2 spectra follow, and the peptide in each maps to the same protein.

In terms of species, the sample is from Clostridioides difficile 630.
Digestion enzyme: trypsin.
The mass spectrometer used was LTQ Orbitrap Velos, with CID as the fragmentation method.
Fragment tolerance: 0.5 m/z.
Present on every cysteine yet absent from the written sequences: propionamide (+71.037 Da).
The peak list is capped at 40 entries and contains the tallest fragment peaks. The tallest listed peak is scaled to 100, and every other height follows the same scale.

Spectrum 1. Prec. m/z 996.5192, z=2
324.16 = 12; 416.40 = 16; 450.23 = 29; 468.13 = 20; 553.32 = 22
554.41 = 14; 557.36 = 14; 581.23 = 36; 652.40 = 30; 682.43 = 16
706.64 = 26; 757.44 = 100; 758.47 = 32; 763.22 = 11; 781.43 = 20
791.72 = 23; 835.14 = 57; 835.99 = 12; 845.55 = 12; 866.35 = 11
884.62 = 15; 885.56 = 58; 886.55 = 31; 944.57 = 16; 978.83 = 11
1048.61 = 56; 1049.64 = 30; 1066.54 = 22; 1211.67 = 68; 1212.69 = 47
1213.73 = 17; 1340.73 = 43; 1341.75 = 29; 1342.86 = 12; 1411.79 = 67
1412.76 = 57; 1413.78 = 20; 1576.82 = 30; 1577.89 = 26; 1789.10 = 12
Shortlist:
1. (-17.03)-QIVSGIAEYYKPEDLVGK [99%]
Fragment matches: 757.44 [y7]; 1211.67 [y10]; 1411.79 [y12]; 885.56 [y8]; 1412.76 [y12 13C]; 835.14 [y15++]; 1048.61 [y9]; 1212.69 [y10 13C]; 1340.73 [y11]; 581.23 [b6]; 758.47 [y7 13C]; 886.55 [y8 13C]; 1576.82 [b14]; 652.40 [b7]; 1049.64 [y9 13C]; 450.23 [b5-H2O]; 1341.75 [y11 13C]; 706.64 [y12++]; 1577.89 [b14 13C]; 791.72 [y14++]; 553.32 [a6]; 781.43 [b8]; 468.13 [b5]; 944.57 [b9]; 416.40 [y4]; 884.62 [y16++]; 324.16 [b3]; 1789.10 [b16]; 845.55 [b15++]; 763.22 [y13++]

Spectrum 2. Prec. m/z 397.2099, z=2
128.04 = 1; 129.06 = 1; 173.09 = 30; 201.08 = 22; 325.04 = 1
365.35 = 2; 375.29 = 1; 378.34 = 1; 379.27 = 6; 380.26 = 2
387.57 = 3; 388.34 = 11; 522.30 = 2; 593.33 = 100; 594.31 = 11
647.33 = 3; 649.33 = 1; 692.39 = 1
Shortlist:
1. TVAM(+15.99)VEK [99%]
Fragment matches: 593.33 [y5]; 173.09 [a2]; 201.08 [b2]; 594.31 [y5 13C]; 388.34 [parent-H2O++]; 647.33 [b6]; 375.29 [y3]

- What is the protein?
  Methionine--tRNA ligase (metG, Q181D9).

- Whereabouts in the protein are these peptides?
  TVAMVEK (361-367), QIVSGIAEYYKPEDLVGK (581-598).

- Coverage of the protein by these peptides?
  The peptides include 25 of the 645 residues of the protein (4%).